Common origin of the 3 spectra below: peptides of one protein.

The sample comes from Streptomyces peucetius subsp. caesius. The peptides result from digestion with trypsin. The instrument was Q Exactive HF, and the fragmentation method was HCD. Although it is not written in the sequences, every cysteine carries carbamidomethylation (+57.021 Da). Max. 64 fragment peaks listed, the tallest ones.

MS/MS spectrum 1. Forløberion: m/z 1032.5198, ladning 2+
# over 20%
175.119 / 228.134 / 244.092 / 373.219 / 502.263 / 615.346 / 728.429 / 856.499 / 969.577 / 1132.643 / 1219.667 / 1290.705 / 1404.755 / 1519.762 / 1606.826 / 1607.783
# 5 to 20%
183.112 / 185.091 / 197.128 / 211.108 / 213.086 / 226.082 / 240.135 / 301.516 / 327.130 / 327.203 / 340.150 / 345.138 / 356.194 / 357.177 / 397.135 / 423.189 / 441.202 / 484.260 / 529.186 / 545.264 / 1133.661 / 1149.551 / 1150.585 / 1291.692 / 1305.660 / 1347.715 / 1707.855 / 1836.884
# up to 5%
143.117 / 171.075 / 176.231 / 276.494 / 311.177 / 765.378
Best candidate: INETSDGGASYLQLLEPTR (99%)
Assigned peaks:
y1+ 175.119
b2-NH3+ 211.108
int NE-H2O 226.082
b2+ 228.134
int NE 244.092
int NET-H2O 327.130
b3-NH3+ 340.150
int NET 345.138
y3-NH3+ 356.194
b3+ 357.177
y3+ 373.219
b4-NH3+ 441.202
y4-H2O+ 484.260
y4+ 502.263
b5+ 545.264
y5+ 615.346
y6+ 728.429
y7+ 856.499
y8+ 969.577
y9+ 1132.643
y10+ 1219.667
y11+ 1290.705
y12+ 1347.715
y13+ 1404.755
y14+ 1519.762
y15+ 1606.826
y16+ 1707.855
y17+ 1836.884

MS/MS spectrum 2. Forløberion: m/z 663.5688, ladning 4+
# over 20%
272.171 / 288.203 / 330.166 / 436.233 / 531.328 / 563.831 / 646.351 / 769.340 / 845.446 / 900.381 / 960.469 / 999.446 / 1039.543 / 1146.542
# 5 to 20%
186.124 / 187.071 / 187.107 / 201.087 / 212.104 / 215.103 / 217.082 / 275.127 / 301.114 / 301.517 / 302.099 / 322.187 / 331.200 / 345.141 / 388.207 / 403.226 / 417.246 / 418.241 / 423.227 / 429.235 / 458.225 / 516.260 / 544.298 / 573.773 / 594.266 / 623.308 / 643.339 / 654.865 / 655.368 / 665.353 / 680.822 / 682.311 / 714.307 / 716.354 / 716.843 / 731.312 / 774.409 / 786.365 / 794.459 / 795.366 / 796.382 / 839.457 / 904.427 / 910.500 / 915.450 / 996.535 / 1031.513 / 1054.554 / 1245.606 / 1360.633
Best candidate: NGEGVHHIAFGTADVDADAQDIRDK (99%)
Assigned peaks:
b3+ 301.114
int DAD 302.099
int HIA 322.187
int GTAD 345.141
int HHI 388.207
y3+ 418.241
y7++ 423.227
b9++ 458.225
y9++ 516.260
y4+ 531.328
y10++ 573.773
b6+ 594.266
y11++ 623.308
y5+ 646.351
y12++ 680.822
y6+ 774.409
y15-H2O++ 786.365
y15++ 795.366
y7+ 845.446
y17++ 904.427
b9+ 915.450
y8+ 960.469
y9+ 1031.513
y10+ 1146.542
y11+ 1245.606
y12+ 1360.633
Probably co-isolated: AELTIRPEEIR (2+, m/z 663.87): b2+ 201.087, y2+ 288.203, y3+ 417.246, y5+ 643.339, b8+ 910.500, b9+ 1039.543

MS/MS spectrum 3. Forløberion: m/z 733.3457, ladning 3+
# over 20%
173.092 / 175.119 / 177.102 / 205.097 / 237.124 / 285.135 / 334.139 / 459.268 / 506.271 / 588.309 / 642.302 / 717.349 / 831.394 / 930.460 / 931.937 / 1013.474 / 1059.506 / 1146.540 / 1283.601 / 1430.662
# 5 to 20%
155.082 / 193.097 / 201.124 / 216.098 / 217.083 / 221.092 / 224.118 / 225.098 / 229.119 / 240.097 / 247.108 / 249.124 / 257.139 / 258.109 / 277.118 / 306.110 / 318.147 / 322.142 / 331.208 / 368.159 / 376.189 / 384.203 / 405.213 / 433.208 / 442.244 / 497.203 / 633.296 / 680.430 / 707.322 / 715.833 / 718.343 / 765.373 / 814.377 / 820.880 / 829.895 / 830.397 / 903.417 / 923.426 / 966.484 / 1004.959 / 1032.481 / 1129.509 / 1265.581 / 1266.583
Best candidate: ATYGFEVFHSEVNEEQGVR (99%)
Assigned peaks:
b2-H2O+ 155.082
b2+ 173.092
y1+ 175.119
int GF-CO 177.102
int YG-CO 193.097
int EV-CO 201.124
int GF 205.097
int SE 217.083
int YG 221.092
int HS 225.098
int EV 229.119
int EQ-H2O 240.097
int FE-CO 249.124
int FH-CO 257.139
int EQ 258.109
int FE 277.118
int FH 285.135
b3-H2O+ 318.147
int TYG 322.142
y3+ 331.208
int GFE 334.139
int YGF 368.159
int FEV 376.189
int VFH 384.203
int GFEV 433.208
y4-NH3+ 442.244
y4+ 459.268
int YGFE 497.203
y5+ 588.309
y11-H2O++ 633.296
y11++ 642.302
y12-NH3++ 707.322
y12++ 715.833
y6+ 717.349
y13++ 765.373
y7-NH3+ 814.377
y14-H2O++ 820.880
y14++ 829.895
y14++ isotope 830.397
y7+ 831.394
y15++ 903.417
y16-NH3++ 923.426
y8+ 930.460
y16++ 931.937
y17-NH3++ 1004.959
y17++ 1013.474
y9+ 1059.506
y10-NH3+ 1129.509
y10+ 1146.540
y11-H2O+ 1265.581
y11-NH3+ 1266.583
y11+ 1283.601
y12+ 1430.662

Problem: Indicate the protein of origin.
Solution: Methylmalonyl-CoA epimerase (mce, A0ABY6IBQ7).

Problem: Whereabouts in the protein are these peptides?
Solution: ATYGFEVFHSEVNEEQGVR (24-42), INETSDGGASYLQLLEPTR (48-66), NGEGVHHIAFGTADVDADAQDIRDK (78-102).

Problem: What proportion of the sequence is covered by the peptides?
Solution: Sequence coverage is 44% (63 of 142 residues).